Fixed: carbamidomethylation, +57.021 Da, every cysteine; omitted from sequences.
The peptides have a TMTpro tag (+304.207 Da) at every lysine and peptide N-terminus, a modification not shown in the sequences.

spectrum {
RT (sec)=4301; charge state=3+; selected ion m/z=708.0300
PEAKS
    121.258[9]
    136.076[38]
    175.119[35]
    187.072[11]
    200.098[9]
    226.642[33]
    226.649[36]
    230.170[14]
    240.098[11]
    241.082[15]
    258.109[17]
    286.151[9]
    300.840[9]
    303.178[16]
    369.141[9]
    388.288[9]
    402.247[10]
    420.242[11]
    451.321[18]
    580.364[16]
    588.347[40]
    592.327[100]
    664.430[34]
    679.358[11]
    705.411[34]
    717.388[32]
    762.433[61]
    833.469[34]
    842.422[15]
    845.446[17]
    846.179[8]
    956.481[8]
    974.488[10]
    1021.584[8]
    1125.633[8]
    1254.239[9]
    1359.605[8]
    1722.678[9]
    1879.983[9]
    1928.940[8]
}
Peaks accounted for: 175.119: y1 +R | 303.178: y2 +Q | 402.247: y3 +V | 588.347: y5 +SV | 717.388: y6 +E | 845.446: y7 +Q | 974.488: y8 +E | 592.327: b3 +SAE | 705.411: b4 +L | 762.433: b5 +G | 833.469: b6 +A | 286.151: y2-NH3 | 956.481: y8-H2O | 187.072: int. EG | 240.098: int. EQ-H2O | 258.109: int. EQ
Peptide: SAELGAEGEEQESVVQR
How sure: 0.90
Could also be: none
Modified residues: only the fixed ones; Elemental formula: C81[13C]7H145N23[15N]2O35; Calculated monoisotopic mass: 2121.0510 Da; Precursor mass error: +8.1 ppm; Matched intensity: 56%; Bonds covered: 11 of 16; Protein's organism: Rattus norvegicus; Precursor neutral mass: 2121.068 Da; Order not fixed by the main ion series: S1-E3, E7-E9, S13-V14

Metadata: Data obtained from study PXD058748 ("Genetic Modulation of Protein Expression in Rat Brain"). The sample was prepared from Rattus norvegicus. Experimental condition: material: whole brain. Enzyme: trypsin. MS/MS on Orbitrap Fusion, fragmentation by HCD.